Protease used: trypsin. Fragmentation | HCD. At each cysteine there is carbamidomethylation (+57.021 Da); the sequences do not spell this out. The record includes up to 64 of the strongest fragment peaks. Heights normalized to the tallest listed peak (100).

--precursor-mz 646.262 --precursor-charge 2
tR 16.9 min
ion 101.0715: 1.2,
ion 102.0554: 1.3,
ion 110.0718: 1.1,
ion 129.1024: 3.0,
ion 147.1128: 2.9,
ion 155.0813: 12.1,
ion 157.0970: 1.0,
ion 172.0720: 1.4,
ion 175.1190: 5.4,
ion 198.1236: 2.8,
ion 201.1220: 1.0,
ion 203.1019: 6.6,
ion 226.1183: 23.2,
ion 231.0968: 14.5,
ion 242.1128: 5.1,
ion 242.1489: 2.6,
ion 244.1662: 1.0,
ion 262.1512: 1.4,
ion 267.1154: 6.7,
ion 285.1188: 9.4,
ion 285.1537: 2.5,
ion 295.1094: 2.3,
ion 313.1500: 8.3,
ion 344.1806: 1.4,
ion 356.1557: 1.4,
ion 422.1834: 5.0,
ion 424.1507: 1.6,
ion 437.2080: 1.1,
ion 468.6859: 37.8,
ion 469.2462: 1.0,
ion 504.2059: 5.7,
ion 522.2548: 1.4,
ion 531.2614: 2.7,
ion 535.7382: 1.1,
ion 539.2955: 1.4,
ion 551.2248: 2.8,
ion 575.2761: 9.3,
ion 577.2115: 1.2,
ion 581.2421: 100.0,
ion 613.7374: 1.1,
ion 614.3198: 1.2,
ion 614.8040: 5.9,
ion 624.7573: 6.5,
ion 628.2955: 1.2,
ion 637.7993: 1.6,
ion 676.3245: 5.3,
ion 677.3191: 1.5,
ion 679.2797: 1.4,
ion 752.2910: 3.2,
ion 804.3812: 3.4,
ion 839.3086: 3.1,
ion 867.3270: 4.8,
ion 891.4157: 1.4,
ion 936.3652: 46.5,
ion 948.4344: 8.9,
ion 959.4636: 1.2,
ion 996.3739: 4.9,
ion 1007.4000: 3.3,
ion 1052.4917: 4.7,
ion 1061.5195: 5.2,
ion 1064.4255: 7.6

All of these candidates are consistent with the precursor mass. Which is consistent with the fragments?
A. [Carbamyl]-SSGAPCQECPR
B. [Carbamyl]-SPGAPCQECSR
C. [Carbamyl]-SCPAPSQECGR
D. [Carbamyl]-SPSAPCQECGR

Answer: B
The number of matched b and y ions is 2 for A, 14 for B, 2 for C and 3 for D.

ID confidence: near certain
Peak assignments:
101.07 → Imm-Q
102.06 → Imm-E
155.08 → int PG
175.12 → y_1
226.12 → int PGA
262.15 → y_2
285.12 → b_3
356.16 → b_4
422.18 → y_3
468.69 → y_7(2+)
504.21 → y_8(2+)
551.22 → y_4
581.24 → y_10(2+)
679.28 → y_5
839.31 → y_6
936.37 → y_7
1007.40 → y_8
1064.43 → y_9